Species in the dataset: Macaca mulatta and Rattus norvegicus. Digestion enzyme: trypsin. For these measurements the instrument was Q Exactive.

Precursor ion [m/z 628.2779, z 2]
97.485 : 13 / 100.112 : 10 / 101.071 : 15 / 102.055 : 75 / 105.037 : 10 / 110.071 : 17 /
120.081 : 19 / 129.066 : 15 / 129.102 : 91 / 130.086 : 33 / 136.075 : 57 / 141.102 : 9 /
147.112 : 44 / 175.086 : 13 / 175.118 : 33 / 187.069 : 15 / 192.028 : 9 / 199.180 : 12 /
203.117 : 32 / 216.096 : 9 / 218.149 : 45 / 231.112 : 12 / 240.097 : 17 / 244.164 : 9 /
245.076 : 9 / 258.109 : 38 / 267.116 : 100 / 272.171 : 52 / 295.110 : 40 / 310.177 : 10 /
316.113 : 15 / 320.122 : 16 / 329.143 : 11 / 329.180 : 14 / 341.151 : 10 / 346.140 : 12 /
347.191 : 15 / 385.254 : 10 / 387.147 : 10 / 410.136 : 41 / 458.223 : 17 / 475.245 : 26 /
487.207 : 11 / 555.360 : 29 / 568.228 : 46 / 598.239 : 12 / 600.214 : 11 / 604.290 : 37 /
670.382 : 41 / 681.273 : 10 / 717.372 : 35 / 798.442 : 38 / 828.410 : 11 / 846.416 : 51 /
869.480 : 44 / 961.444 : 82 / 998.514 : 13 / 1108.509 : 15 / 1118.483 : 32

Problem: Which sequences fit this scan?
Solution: M(ox)FDELEQEAK - 99%

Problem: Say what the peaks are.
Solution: 147.112 (y1); 218.149 (y2); 347.191 (y3); 475.245 (y4); 604.290 (y5); 717.372 (y6); 846.416 (y7); 961.444 (y8); 1108.509 (y9); 295.110 (b2); 410.136 (b3); 129.102 (y1-H2O); 130.086 (y1-NH3); 329.180 (y3-H2O); 458.223 (y4-NH3); 828.410 (y7-H2O); 231.112 (b2-CH4SO); 346.140 (b3-CH4SO); 267.116 (a2); 329.143 (int(QEA)); 387.147 (int(EQE)); 101.071 (Imm-Q); 102.055 (Imm-E); 120.081 (Imm-F)

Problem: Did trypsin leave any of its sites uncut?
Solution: No.

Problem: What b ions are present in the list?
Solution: b2 and b3.

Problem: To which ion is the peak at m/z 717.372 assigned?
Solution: The peak at m/z 717.372 is y6: the last 6 residues (LEQEAK), charge 1+.

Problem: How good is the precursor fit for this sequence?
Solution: The mass error is -2.0 ppm, as the calculated m/z is 628.2792.